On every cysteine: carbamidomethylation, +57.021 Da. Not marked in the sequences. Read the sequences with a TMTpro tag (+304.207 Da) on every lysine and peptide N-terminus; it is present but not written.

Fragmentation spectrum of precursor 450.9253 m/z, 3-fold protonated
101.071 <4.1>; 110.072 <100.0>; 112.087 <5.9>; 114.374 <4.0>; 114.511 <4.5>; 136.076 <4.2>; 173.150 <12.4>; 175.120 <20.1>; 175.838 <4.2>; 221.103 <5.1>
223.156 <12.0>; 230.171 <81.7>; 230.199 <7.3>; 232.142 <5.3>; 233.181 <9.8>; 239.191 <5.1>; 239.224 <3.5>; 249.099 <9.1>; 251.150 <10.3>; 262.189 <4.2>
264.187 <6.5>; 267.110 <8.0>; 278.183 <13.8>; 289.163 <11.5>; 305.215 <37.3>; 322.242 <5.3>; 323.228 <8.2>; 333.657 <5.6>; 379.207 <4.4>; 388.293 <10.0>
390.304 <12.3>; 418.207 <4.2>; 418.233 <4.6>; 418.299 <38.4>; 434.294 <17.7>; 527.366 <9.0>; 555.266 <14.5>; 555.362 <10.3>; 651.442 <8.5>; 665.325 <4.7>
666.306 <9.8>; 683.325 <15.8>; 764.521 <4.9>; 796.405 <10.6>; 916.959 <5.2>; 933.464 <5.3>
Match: LHLQHENR [very high, 99%]
PTMs: only the fixed ones | Molecular formula: C52[13C]7H96N18[15N]2O16 | Calculated mass: 1349.7489 Da | Matched intensity: 61% | Bonds covered: 7 of 7 | Taxon: Mus musculus | Measured neutral mass: 1349.754 Da | Residues whose order the peaks leave open: none
Assignments: 101.071: immonium Q | 110.072: immonium H | 112.087: immonium R-NH3 | 175.120: y1 | 223.156: internal-HL-CO | 249.099: internal-HE-H2O | 251.150: internal-HL | 267.110: internal-HE | 278.183: b2++ | 289.163: y2 | 305.215: whole tag | 333.657: y5-NH3++ | 379.207: internal-HLQ | 390.304: a1 | 418.207: y3 | 418.299: b1 | 527.366: a2 | 555.266: y4 | 555.362: b2 | 683.325: y5 | 796.405: y6 | 933.464: y7

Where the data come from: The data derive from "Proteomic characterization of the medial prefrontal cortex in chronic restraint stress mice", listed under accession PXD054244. Sample organism: Mus musculus. Conditions of this sample: material: medial prefrontal cortex. Proteolytic enzyme: trypsin. Run on Orbitrap Fusion Lumos.